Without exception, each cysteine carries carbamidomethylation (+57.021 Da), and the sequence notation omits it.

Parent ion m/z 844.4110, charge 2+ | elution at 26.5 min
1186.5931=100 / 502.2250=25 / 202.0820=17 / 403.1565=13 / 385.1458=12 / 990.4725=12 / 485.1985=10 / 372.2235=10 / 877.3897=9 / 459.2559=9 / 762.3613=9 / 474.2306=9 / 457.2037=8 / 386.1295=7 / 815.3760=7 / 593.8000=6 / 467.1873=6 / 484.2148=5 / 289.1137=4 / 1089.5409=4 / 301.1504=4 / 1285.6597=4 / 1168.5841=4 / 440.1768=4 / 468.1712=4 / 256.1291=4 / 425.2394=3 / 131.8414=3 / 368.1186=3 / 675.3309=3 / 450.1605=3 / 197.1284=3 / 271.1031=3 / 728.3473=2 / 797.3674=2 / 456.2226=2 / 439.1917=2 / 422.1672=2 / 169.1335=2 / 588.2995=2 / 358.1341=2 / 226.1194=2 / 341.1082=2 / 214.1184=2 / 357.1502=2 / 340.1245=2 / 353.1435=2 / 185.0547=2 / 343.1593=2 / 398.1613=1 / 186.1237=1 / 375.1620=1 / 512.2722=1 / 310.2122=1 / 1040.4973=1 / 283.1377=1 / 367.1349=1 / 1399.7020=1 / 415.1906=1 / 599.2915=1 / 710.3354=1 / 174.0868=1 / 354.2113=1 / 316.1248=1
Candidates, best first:
#1 SNSNVPVLDSSESPQK (confidence 0.99)
PTMs: none
Calculated monoisotopic mass: 1686.8061 Da
Precursor error: +0.8 ppm
Bonds covered: 12 of 15
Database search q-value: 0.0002
Measured neutral mass: 1686.807 Da
Order not shown by the fragments: S1-N2, P14-K16
Explained peaks:
1186.5931 → y11
502.2250 → b5
202.0820 → b2
403.1565 → b4
385.1458 → b4-H2O
990.4725 → y9
485.1985 → b5-NH3
372.2235 → y3
877.3897 → y8
459.2559 → y4
762.3613 → y7
474.2306 → a5
386.1295 → b4-NH3
593.8000 → y11^2
484.2148 → b5-H2O
289.1137 → b3
1089.5409 → y10
301.1504 → int SNV
1285.6597 → y12
1168.5841 → y11-H2O
425.2394 → int PVLD
675.3309 → y6
197.1284 → int VP
271.1031 → b3-H2O
169.1335 → int VP-CO
588.2995 → y5
226.1194 → int PQ
214.1184 → int NV
185.0547 → b2-NH3
186.1237 → int NV-CO
375.1620 → a4
512.2722 → int PVLDS
310.2122 → int PVL
283.1377 → int SNV-H2O
1399.7020 → y13
415.1906 → int NSNV
174.0868 → a2
354.2113 → y3-H2O
316.1248 → int NSN

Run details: The sample: run type: standard; material: synthetic tryptic peptide pool. Instrument and fragmentation method: Orbitrap Fusion ETD, HCD. These are synthetic peptides, not a digest.